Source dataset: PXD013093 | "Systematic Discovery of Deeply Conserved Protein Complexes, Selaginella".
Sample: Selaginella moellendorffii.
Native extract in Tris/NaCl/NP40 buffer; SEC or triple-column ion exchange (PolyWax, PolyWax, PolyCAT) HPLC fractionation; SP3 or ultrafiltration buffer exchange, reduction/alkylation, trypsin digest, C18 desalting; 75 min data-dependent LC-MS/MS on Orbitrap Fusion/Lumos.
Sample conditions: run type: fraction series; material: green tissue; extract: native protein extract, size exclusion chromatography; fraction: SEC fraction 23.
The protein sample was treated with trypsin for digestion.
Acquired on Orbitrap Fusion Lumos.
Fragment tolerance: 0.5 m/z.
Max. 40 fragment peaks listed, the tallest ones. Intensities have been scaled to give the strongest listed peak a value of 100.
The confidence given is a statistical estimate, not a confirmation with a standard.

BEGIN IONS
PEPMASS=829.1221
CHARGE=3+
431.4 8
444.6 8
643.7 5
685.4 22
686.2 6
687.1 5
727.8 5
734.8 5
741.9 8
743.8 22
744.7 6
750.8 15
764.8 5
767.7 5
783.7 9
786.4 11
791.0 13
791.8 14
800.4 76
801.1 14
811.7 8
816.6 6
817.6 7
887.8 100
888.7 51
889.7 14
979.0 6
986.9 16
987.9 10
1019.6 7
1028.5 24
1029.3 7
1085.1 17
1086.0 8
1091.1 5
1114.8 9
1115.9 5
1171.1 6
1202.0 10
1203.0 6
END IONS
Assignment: KELDALLADDSLSQVPFLVLGNK
Match confidence: highly likely
Share of listed intensity explained: 63% | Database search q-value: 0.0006 | Stretches of unproven order: K1-L7, D9-L12, S13-Q14, P16-F17, L20-K23
Fragment matches:
431.4  y4
643.7  y6
887.8  y8
444.6  y8(2+)
986.9  y9
1202.0  y11
816.6  y15(2+)
783.7  b7
750.8  b14(2+)
800.4  b15(2+)
979.0  b18(2+)
1028.5  b19(2+)
741.9  b14-H2O(2+)
1114.8  y10 or y21(2+)
888.7  y8 M+1
987.9  y9 M+1
1203.0  y11 M+1